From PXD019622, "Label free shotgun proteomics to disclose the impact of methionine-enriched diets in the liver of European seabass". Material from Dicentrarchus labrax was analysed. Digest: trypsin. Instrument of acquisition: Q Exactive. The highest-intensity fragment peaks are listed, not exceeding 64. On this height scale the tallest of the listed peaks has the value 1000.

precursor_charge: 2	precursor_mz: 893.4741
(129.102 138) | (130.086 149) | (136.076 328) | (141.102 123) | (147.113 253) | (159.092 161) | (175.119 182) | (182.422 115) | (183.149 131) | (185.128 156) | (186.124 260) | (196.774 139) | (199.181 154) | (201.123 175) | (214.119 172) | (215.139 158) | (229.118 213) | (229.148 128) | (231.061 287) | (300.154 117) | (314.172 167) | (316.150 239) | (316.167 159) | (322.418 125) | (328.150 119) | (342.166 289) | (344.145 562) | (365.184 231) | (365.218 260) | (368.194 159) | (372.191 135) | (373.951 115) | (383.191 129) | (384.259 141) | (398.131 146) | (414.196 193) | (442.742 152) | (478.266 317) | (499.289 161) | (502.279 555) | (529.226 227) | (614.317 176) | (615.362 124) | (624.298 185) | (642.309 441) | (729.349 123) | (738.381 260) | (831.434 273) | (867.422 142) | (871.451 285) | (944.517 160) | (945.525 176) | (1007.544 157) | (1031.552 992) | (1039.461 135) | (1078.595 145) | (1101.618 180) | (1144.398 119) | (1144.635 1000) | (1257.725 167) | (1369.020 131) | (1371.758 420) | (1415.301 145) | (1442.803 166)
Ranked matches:
- DDLAGGLISLSELHAFK, probability 99%
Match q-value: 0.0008 | Taxon: Dicentrarchus labrax | Specificity: one end was not made by the enzyme | Order taken from the database: S11-E12, A15-F16
Explained peaks:
- y1+, 147.113
- y3+, 365.218
- y4+, 502.279
- y5+, 615.362
- y7+, 831.434
- y8+, 944.517
- y9+, 1031.552
- y10+, 1144.635
- y11+, 1257.725
- y13+, 1371.758
- y14+, 1442.803
- b2+, 231.061
- b3+, 344.145
- b6+, 529.226
- b7+, 642.309
- y1-H2O+, 129.102
- y1-NH3+, 130.086
- b7-H2O+, 624.298
- a3+, 316.150
- a7+, 614.317
- int. LA, 185.128
- int. IS, 201.123
- int. DL, 229.118
- int. DLA, 300.154
- y8+ 13C, 945.525